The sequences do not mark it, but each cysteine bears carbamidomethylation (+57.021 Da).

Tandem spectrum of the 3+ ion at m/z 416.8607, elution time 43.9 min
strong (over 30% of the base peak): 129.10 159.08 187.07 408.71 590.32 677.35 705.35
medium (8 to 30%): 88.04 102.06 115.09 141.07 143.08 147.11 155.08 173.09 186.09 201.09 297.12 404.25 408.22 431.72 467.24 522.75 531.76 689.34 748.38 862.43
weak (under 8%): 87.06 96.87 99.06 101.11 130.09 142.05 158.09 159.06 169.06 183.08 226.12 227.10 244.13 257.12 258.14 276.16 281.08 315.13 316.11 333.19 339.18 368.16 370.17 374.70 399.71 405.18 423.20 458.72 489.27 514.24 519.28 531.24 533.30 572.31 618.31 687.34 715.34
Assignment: DAEANASADKEK
Reliability: very strong, 99%
PTMs: none
Precursor mass error: -2.2 ppm
Explained intensity: 66%
Backbone bonds with an ion: 9 of 11
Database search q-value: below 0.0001
Measured neutral mass: 1247.560 Da
Ions assigned: {"87.06": "imm N", "88.04": "a1", "101.11": "imm K", "102.06": "imm E", "129.10": "y1-H2O", "130.09": "y1-NH3", "147.11": "y1", "158.09": "AN-CO internal", "159.08": "a2", "169.06": "b2-H2O", "173.09": "AE-CO internal", "183.08": "AE-H2O internal", "186.09": "AN internal", "187.07": "b2", "201.09": "AE internal", "244.13": "DK internal", "257.12": "ANA internal", "258.14": "y2-H2O", "276.16": "y2", "297.12": "EAN-H2O internal", "315.13": "EAN internal", "316.11": "b3", "339.18": "y6++", "374.70": "y7++", "404.25": "y3", "423.20": "y8-NH3++", "431.72": "y8++", "458.72": "y9-NH3++", "467.24": "y9++", "519.28": "y4", "522.75": "y10-H2O++", "531.76": "y10++", "572.31": "y5-H2O", "677.35": "y6", "748.38": "y7", "862.43": "y8"}

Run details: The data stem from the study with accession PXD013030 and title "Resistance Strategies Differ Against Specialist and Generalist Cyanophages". Conditions of this sample: organism: Synechococcus; treatment: cyanophage infection. enzyme=trypsin. Tandem mass spectra were obtained on Q Exactive by means of HCD fragmentation.